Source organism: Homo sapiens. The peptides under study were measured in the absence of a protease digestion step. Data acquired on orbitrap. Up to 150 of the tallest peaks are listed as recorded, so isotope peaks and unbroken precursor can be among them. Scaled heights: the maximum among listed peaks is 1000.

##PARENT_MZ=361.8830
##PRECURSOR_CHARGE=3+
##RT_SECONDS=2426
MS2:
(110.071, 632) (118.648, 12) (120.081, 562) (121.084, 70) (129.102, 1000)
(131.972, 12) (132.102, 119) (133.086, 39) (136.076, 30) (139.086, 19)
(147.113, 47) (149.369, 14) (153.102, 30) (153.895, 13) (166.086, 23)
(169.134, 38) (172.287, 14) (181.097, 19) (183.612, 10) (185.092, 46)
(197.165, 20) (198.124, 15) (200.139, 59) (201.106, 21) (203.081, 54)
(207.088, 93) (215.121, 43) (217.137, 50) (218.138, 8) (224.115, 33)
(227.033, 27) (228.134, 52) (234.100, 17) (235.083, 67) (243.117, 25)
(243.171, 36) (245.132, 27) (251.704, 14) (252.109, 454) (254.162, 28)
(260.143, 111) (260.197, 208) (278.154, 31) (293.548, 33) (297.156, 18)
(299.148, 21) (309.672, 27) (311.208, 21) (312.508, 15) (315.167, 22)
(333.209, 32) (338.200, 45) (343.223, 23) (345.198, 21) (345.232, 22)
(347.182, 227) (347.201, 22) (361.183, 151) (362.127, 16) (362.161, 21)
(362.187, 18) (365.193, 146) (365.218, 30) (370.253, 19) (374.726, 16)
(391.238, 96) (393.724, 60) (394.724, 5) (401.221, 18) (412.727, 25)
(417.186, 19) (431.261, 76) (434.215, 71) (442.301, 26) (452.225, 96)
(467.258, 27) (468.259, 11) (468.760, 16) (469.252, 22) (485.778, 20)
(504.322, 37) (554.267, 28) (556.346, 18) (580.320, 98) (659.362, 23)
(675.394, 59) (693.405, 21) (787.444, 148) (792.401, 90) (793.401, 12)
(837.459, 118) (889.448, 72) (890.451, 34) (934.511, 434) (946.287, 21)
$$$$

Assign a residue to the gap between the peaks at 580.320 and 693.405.
Taking the difference yields 113.085, in agreement with leucine or isoleucine (L/I), residue mass 113.084.

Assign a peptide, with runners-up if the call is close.
HNLSKIMKL
Est. probability: 99%
Alternatives: none close

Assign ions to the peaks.
immonium H at 110.071, y1 at 132.102, NL-CO internal at 200.139, IM-CO internal at 217.137, IM-CO internal iso1 at 218.138, a2 at 224.115, NL internal at 228.134, b2-H2O at 234.100, b2-NH3 at 235.083, y2-NH3 at 243.171, IM internal at 245.132, b2 at 252.109, MK internal at 260.143, y2 at 260.197, NLS-H2O internal at 297.156, NLS internal at 315.167, b6-H2O^2+ at 338.200, b3-H2O at 347.182, b3 at 365.193, y3 at 391.238, b7^2+ at 412.727, b4-H2O at 434.215, LSKI internal at 442.301, b4 at 452.225, y4 at 504.322, b5 at 580.320, b6-H2O at 675.394, b6 at 693.405